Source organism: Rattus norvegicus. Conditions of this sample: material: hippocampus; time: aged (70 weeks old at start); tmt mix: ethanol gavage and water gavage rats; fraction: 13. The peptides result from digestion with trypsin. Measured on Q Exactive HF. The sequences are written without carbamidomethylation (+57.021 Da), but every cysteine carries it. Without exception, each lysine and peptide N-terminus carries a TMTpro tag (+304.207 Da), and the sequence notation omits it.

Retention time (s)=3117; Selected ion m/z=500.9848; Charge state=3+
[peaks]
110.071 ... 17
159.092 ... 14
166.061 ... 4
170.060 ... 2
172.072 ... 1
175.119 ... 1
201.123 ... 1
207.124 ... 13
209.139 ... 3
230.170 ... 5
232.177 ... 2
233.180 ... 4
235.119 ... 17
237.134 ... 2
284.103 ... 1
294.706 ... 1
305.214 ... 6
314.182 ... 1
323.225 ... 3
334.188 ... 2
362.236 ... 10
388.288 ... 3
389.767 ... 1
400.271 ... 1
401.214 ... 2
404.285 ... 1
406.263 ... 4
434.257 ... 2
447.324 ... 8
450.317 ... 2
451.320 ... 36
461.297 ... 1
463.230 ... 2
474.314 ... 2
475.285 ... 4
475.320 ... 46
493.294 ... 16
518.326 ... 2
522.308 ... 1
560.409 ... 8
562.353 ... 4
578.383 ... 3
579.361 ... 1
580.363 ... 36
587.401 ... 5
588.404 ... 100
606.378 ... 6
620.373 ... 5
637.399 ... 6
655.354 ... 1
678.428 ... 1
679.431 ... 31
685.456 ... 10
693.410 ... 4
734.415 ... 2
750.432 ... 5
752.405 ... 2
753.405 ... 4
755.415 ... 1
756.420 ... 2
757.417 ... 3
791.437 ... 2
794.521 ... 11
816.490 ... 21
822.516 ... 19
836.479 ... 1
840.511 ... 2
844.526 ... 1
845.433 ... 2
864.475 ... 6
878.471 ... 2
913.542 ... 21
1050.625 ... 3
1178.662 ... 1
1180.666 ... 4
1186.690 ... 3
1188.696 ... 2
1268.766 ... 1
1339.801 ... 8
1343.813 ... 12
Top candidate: GLLPHVEK
How sure: near certain, 99%
Mods: only the fixed ones
Monoisotopic mass: 1499.9321 Da
Cleavages seen: 7 of 7
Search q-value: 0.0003
Species: Rattus norvegicus
Residues the ladder does not order: none
Fragment assignments: 110.07 = immonium H, 207.12 = PH-CO internal, 209.14 = HV-CO internal, 235.12 = PH internal, 237.13 = HV internal, 305.21 = intact tag, 334.19 = PHV internal, 362.24 = b1, 447.32 = a2, 451.32 = y1, 461.30 = b6^2, 463.23 = PHVE internal, 475.32 = b2, 560.41 = a3, 562.35 = y2-H2O, 580.36 = y2, 588.40 = b3, 679.43 = y3, 685.46 = b4, 794.52 = a5, 816.49 = y4, 822.52 = b5, 913.54 = y5, 1050.63 = b7